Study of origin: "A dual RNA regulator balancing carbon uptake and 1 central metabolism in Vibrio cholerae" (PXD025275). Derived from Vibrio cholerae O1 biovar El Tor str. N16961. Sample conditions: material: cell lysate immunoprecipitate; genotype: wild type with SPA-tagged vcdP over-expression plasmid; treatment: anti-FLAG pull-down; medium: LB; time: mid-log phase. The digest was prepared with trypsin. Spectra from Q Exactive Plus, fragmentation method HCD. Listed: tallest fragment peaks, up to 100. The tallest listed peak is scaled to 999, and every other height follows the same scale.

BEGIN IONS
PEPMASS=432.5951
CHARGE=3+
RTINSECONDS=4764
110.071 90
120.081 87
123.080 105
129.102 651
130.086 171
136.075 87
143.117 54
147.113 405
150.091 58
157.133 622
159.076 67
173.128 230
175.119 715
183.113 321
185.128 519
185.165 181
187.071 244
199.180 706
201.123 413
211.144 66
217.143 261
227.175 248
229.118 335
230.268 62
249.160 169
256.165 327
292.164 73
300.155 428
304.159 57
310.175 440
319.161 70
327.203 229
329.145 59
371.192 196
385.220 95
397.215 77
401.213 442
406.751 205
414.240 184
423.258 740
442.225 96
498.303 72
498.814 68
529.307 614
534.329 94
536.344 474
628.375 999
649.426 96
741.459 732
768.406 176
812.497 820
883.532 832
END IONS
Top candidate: LDALAAIVKPER [0.99]
Formula: C58H102N16O17 | Theoretical neutral mass: 1294.7609 Da | Error: +2.0 ppm | Intensity explained: 58% | Backbone bonds with an ion: 10 of 11 | Neutral mass: 1294.763 Da | Stretches of unproven order: L1-D2
Assigned peaks: 175.12: y1; 304.16: y2; 401.21: y3; 529.31: y4; 628.38: y5; 741.46: y6; 812.50: y7; 406.75: y7^2+; 883.53: y8; 498.81: y9^2+; 534.33: y10^2+; 229.12: b2; 300.16: b3; 201.12: a2; 157.13: internal AL-CO; 159.08: internal DA-CO; 185.13: internal AL; 187.07: internal DA; 256.17: internal ALA; 327.20: internal ALAA; 371.19: internal DALA